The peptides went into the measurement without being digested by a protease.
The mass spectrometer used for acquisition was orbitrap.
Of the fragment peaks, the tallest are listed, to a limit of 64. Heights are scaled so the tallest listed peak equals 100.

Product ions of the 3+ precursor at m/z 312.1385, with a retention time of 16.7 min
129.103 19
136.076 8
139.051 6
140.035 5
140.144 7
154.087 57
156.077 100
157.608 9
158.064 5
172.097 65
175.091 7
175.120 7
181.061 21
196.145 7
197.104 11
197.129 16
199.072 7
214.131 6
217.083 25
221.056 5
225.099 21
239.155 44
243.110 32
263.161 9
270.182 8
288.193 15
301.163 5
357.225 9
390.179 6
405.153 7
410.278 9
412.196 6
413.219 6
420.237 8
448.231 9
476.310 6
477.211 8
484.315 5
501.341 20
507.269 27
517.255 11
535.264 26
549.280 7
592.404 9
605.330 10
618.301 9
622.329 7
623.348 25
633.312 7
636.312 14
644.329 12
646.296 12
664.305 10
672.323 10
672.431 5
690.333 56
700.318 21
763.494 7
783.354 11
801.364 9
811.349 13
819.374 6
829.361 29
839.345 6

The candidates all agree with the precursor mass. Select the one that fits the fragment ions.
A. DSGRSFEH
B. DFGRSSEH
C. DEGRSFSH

C, namely DEGRSFSH. b and y ions matched to peaks: 2 for A, 2 for B and 7 for C.

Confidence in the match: 0.99
Ion assignments:
y1	156.077
y6	690.333
y2	243.110
a2	217.083
y2-H2O	225.099
y6-H2O	672.323
int. GRSF	448.231
y7-H2O	801.364
y4	477.211
y5	633.312
y7	819.374
y3	390.179
int. GRS	301.163